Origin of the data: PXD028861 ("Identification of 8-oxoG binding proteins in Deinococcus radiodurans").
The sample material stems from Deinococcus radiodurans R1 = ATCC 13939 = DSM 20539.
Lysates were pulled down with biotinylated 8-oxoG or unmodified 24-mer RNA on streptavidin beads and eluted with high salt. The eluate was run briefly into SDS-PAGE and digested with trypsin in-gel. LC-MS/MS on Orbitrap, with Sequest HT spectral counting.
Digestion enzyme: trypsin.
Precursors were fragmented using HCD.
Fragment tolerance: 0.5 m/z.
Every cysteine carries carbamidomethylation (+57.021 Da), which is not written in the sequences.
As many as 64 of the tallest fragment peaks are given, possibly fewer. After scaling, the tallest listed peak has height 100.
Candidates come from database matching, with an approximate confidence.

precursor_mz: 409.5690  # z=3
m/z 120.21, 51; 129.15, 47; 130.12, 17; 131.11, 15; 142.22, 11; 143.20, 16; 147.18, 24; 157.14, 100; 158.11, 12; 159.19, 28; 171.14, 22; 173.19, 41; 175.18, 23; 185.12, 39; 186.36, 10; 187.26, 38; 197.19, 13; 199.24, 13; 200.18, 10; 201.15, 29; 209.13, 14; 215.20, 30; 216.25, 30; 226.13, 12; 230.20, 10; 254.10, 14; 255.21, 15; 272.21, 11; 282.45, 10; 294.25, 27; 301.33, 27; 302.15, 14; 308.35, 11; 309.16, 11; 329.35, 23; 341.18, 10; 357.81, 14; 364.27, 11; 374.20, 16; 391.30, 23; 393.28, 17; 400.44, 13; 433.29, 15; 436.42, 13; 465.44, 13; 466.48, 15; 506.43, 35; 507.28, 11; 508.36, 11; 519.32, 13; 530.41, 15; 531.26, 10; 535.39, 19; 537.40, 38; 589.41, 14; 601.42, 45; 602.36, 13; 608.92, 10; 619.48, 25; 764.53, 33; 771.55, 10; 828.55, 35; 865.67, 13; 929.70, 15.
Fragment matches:
129.15,y1-H2O
147.18,y1
157.14,a2
185.12,b2
197.19,y3²⁺
294.25,y2
301.33,y5²⁺
357.81,y6²⁺
393.28,y3
465.44,y9²⁺
530.41,y4
601.42,y5
602.36,y5 isotope
771.55,y7
828.55,y8
929.70,y9
Best candidate: LAITGGIAHVM[Oxidation]K (confidence 99%)
PTMs: oxidation on M11 | Molecular formula: C54H95N15O15S | Explained intensity: 34% | Source protein: NADH dehydrogenase II (DR_0950, Q9RVS2) | Organism: Deinococcus radiodurans | Neutral mass: 1225.685 Da | Stretches of unproven order: L1-A2